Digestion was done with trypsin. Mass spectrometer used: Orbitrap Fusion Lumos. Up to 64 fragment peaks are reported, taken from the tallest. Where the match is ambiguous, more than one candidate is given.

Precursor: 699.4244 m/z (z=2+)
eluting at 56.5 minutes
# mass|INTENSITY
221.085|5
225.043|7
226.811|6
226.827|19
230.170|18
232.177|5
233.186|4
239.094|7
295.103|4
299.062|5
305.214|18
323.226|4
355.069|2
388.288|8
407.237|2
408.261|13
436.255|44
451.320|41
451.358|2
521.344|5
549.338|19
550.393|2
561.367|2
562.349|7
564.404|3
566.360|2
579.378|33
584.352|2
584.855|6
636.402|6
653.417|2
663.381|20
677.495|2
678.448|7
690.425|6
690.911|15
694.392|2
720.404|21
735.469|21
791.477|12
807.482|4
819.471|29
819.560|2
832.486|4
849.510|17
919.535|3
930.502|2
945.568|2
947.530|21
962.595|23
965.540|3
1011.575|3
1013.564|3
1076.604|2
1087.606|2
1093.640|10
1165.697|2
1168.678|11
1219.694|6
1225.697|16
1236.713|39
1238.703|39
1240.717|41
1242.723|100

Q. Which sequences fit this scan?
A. [TMTpro]-MLNGVQK[TMTpro] [confident]

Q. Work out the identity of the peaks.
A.
436.255  b_1
451.320  y_1
579.378  y_2
819.471  b_5
962.595  y_6
720.404  b_4
947.530  b_6
735.469  y_4
663.381  b_3
549.338  b_2
305.214  tag ion
849.510  y_5
690.911  precursor-NH3++
408.261  a_1
791.477  a_5
678.448  y_3
562.349  y_2-NH3
690.425  precursor-H2O++
521.344  a_2
832.486  y_5-NH3
919.535  a_6
561.367  y_2-H2O
945.568  y_6-NH3
930.502  b_6-NH3

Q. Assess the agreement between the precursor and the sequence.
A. The computed m/z is 699.4252; the error is therefore -1.1 ppm.

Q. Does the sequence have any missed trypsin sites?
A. Count: 0.